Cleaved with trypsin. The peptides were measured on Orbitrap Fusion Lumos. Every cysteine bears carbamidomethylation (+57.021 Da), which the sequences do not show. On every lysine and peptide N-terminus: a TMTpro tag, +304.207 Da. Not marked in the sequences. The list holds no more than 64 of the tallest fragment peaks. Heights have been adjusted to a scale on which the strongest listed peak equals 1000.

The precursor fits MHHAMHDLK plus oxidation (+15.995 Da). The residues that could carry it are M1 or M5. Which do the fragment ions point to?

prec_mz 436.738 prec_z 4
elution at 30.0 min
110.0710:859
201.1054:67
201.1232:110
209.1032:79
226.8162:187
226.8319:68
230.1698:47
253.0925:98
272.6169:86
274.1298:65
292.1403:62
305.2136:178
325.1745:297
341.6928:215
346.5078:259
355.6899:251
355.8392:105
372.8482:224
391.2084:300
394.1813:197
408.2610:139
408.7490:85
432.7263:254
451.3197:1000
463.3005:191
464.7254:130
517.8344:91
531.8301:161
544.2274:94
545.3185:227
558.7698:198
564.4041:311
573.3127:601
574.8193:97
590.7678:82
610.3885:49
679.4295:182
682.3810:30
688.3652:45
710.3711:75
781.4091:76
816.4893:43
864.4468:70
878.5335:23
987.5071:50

Evidence: b3++ at 355.6899, b4++ at 391.2084 and b2 at 573.3127. Fits M5. Does not fit M1. So it is M5: MHHAM[Oxidation]HDLK.

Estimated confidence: almost certain, 99%
Annotation: {"Imm-H": 110.0710, "int. HA": 209.1032, "int. HD": 253.0925, "tag ion": 305.2136, "b3++": 355.6899, "b6+++": 355.8392, "b4++": 391.2084, "b7+++": 394.1813, "a1": 408.2610, "y4++": 408.7490, "y1": 451.3197, "b5++": 464.7254, "a2": 545.3185, "y2": 564.4041, "b2": 573.3127, "b7++": 590.7678, "y3": 679.4295, "a3": 682.3810, "b3": 710.3711, "b4": 781.4091, "y4": 816.4893, "b5-CH4SO": 864.4468}